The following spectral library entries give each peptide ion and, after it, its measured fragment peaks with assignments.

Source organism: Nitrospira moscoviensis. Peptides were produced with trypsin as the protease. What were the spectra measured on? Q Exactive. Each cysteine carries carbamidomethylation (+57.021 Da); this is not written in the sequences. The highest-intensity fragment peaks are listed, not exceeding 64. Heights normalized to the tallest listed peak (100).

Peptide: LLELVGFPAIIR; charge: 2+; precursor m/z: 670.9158
1115.64|8.4
1114.65|20.0 y10+
985.61|15.3 y9+
880.40|7.9
872.53|45.5 y8+
773.46|100.0 y7+
716.44|13.6 y6+
685.33|9.0
640.26|8.1
569.37|22.4 y5+
484.20|7.8
469.30|9.2 b4+
459.94|6.4
455.29|7.5 internal LELV
445.19|8.2
441.49|6.4
381.34|6.4
369.22|14.4
361.03|11.3
360.03|12.0
359.17|6.1
359.03|7.6
356.22|51.3 b3+
325.19|7.0
292.66|7.2
291.71|6.8
288.20|7.3 y2+
282.18|8.4 internal PAI
271.14|8.9
263.14|7.1
259.56|6.4
258.94|6.1
244.16|6.1
243.13|21.7 internal LE
233.16|7.1
227.17|65.5 b2+
215.14|22.2 internal LE-CO
213.16|18.5 internal LV
199.18|61.1 a2+
197.13|10.3
185.16|37.8 internal LV-CO
183.15|12.4
175.12|42.8 y1+
173.09|8.3
169.10|10.1 internal PA
167.06|6.7
165.42|6.3
159.09|25.2
158.09|7.4 y1-NH3+
153.58|6.9
147.11|20.8
143.12|7.6
136.08|24.1
134.21|6.7
130.06|18.0
129.10|11.6
120.08|56.8 immonium F
117.59|7.1
110.07|30.1
107.73|6.3
104.05|7.3
102.05|9.5 immonium E
101.07|13.7
92.91|7.0
Certainty: 99%

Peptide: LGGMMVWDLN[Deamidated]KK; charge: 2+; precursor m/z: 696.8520
1128.55|32.2
1089.89|20.9
1034.52|39.7 y8+
903.48|47.7 y7+
804.42|66.1 y6+
503.31|23.2 y4+
473.90|17.3
391.71|22.4
283.18|77.2
275.21|45.3 y2+
274.90|18.3
246.09|45.4 internal GGM
228.13|100.0 b3+
217.13|19.5
203.12|20.2
199.18|17.0
185.13|38.9
171.11|37.7 b2+
157.13|41.0
153.57|20.1
147.11|35.6 y1+
143.12|21.5 a2+
130.09|22.9 y1-NH3+
129.34|16.0
129.10|88.2 y1-H2O+
120.08|27.5
117.58|20.1
110.07|66.2
104.05|66.1 immonium M
Certainty: 98%